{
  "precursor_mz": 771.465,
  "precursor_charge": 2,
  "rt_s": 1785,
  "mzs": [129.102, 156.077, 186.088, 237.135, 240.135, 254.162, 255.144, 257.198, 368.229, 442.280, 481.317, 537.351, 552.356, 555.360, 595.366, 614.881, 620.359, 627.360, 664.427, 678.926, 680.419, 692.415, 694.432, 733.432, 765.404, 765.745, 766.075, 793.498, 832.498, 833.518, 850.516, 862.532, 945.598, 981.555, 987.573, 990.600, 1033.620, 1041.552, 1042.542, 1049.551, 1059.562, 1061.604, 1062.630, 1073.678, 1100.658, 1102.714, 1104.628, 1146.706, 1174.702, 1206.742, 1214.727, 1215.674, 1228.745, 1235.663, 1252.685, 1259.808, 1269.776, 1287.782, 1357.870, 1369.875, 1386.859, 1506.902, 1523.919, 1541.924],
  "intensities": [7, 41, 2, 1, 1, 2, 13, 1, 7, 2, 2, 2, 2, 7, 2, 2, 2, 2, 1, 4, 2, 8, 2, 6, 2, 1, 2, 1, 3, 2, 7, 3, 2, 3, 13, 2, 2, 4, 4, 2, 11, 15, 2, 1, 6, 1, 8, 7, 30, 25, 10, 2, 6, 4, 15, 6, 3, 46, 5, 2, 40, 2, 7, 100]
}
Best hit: GQKKLHGLQAILVH, very strong, 99%
Theoretical neutral mass: 1540.9202 Da
Bond coverage: 12 of 13
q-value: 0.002
Protein: Nuclear pore membrane glycoprotein 210 (NUP210, Q8TEM1)
Residues: 835-848
Organism: Homo sapiens
Neutral mass: 1540.915 Da
Order taken from the database: G1-Q2
Peak annotations:
* 156.08 = y1+ +H
* 255.14 = y2+ +V
* 368.23 = y3+ +L
* 481.32 = y4+ +I
* 552.36 = y5+ +A
* 680.42 = y6+ +Q
* 793.50 = y7+ +L
* 850.52 = y8+ +G
* 987.57 = y9+ +H
* 1100.66 = y10+ +L
* 1228.75 = y11+ +K
* 614.88 = y11++
* 678.93 = y12++ +K
* 186.09 = b2+ +GQ
* 442.28 = b4+ +KK
* 555.36 = b5+ +L
* 692.42 = b6+ +H
* 862.53 = b8+ +GL
* 990.60 = b9+ +Q
* 1061.60 = b10+ +A
* 1174.70 = b11+ +I
* 1287.78 = b12+ +L
* 1386.86 = b13+ +V
* 237.14 = y2-H2O+
* 537.35 = b5-H2O+
* 1269.78 = b12-H2O+
* 664.43 = a6+
* 1033.62 = a10+
* 1146.71 = a11+
* 1541.92 = prec+
* 257.20 = KK internal

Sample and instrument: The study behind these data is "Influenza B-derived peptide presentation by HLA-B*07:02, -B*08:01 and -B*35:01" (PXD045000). The sample material stems from Homo sapiens. The sample: strain: C1R.B*07:02; material: B-lymphoblastoid cells; genotype: transfected with HLA-B*07:02; treatment: uninfected; extract: HLA class I peptides immunopurified with W6/32 antibody; fraction: pool 1. Take into account that no protease digestion was applied to these peptides. Spectra from Q Exactive.